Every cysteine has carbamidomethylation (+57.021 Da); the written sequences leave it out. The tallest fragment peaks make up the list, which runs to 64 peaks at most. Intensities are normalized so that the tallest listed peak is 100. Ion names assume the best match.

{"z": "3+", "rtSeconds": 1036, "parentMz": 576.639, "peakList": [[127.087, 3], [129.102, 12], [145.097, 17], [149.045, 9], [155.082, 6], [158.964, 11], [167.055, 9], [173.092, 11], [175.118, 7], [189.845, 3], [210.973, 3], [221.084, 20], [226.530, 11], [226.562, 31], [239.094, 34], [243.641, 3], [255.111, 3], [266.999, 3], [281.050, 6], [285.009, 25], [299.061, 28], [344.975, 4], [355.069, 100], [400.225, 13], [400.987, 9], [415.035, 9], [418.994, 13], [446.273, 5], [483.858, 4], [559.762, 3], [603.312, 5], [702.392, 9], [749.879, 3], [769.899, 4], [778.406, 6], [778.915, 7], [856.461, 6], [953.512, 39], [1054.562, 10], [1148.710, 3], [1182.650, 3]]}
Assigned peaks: 175.12 = y1 +R, 446.27 = y4 +SAL, 702.39 = y7 +GAQ, 400.23 = y8++ +P, 856.46 = y9 +G, 953.51 = y10 +P, 1054.56 = y11 +T, 1182.65 = y12 +K, 778.41 = y17++, 173.09 = b2 +AT, 769.90 = y17-NH3++, 155.08 = b2-H2O, 145.10 = a2, 778.92 = y17++ isotope
Sequence: ATGGTGTKTPGPGAQSALR (confidence 99%)
Modified residues: none
Share of listed intensity explained: 28%
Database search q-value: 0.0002
Order not shown by the fragments: A1-T2, G3-T7, G13-Q15, S16-L18

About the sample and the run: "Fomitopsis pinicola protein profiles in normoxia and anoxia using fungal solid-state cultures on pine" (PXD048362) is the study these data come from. The biological material was derived from Fomitopsis pinicola. Digestion enzyme: trypsin. The instrument used was Orbitrap Exploris 480.